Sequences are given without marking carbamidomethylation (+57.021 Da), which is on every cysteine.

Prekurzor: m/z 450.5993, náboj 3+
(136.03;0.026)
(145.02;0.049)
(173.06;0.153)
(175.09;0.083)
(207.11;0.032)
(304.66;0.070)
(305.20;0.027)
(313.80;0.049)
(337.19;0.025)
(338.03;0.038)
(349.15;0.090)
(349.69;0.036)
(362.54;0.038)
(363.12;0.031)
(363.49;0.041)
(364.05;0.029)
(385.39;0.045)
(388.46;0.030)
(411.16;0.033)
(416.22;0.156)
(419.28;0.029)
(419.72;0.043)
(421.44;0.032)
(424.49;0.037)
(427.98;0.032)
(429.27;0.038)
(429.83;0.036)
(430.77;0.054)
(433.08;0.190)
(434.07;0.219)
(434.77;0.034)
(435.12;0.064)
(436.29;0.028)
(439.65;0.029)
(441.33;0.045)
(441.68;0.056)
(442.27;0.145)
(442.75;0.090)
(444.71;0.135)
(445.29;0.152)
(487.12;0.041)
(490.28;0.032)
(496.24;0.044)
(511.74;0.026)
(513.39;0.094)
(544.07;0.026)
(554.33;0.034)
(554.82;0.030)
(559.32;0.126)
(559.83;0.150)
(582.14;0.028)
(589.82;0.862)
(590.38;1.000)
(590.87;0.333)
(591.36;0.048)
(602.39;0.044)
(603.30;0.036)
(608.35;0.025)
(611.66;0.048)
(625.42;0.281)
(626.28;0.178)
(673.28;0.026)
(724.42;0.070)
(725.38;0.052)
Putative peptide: RIDKLVEYSVK (confidence 0.99)
PTMs: none
Formula: C61H104N16O18
Matched intensity: 10%
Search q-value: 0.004
Protein match: SUPPRESSOR-OF-WHITE-APRICOT/SURP RNA-binding domain containing protein 1 (SWAP1, O49570)
Residues the ladder does not order: R1-D3, E7-K11
Ion assignments: y5 = 625.42 | y6 = 724.42 | b3 = 385.39 | b4 = 513.39 | p-H2O(3+) = 444.71

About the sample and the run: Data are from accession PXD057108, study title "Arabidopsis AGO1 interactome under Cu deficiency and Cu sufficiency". Material from Arabidopsis thaliana was analysed. Sample details: strain: Col-0; material: seedlings; time: 12 days growth; extract: Strep-Tactin affinity purification of TST-AGO1 complexes. Cleaved with trypsin. Fragmentation was carried out by CID, with Orbitrap Fusion as the instrument. The fragment scans are low resolution (about ±0.5 m/z).